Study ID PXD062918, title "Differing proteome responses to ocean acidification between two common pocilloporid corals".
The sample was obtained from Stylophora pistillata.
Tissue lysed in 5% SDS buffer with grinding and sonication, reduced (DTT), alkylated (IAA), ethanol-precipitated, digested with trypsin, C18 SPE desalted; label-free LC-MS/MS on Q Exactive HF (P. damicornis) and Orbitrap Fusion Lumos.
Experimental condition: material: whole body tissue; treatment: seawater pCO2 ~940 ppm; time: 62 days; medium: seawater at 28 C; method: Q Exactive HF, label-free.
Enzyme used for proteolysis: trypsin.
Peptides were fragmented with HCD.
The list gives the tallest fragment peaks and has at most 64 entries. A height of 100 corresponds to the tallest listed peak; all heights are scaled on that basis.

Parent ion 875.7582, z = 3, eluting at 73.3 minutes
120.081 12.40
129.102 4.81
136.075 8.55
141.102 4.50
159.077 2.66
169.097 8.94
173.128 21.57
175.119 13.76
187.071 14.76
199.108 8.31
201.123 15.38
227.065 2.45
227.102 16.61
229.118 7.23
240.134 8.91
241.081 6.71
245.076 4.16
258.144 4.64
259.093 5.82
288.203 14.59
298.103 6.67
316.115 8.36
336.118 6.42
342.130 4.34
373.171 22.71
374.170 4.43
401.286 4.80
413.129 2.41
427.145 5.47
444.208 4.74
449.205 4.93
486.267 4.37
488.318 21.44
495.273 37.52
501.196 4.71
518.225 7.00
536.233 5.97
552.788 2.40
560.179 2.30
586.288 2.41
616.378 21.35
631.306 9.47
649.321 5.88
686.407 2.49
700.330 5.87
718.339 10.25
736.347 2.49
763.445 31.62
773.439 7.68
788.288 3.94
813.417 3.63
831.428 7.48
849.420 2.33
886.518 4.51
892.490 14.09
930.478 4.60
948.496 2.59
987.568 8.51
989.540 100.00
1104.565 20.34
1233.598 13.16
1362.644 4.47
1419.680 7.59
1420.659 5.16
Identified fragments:
| m/z | ion |
|---|---|
| 120.081 | immonium F |
| 136.075 | immonium Y |
| 159.077 | internal EG-CO |
| 173.128 | a_2 |
| 175.119 | y_1 |
| 187.071 | internal EG |
| 199.108 | internal PE-CO |
| 201.123 | b_2 |
| 227.065 | internal ED-H2O |
| 227.102 | internal PE |
| 229.118 | internal DL |
| 240.134 | b_3-H2O |
| 241.081 | internal EE-H2O |
| 245.076 | internal ED |
| 258.144 | b_3 |
| 259.093 | internal EE |
| 288.203 | y_2 |
| 298.103 | internal EEG-H2O |
| 316.115 | internal EEG |
| 336.118 | internal GYD |
| 342.130 | internal EDP |
| 374.170 | internal PEF |
| 401.286 | y_3 |
| 449.205 | internal LGYD |
| 486.267 | y_8-H2O++ |
| 488.318 | y_4 |
| 495.273 | y_8++ |
| 518.225 | b_5-H2O |
| 536.233 | b_5 |
| 552.788 | y_9++ |
| 616.378 | y_5 |
| 631.306 | b_6-H2O |
| 649.321 | b_6 |
| 718.339 | b_7-H2O |
| 736.347 | b_7 |
| 763.445 | y_6 |
| 831.428 | b_8-H2O |
| 892.490 | y_7 |
| 930.478 | b_9-H2O |
| 948.496 | b_9 |
| 989.540 | y_8 |
| 1104.565 | y_9 |
| 1233.598 | y_10 |
| 1362.644 | y_11 |
| 1419.680 | y_12 |
Suggested sequence: SLGYDLSIVEEGEEDPEFQSILR (firm)
Modifications: none; Calculated monoisotopic mass: 2624.2494 Da; Mass error: +1.3 ppm; From protein: Spectrin alpha chain, non-erythrocytic 1 (Sptan1, A0A2B4S4N9); Location: 2396-2418; Organism: Stylophora pistillata; Neutral mass: 2624.253 Da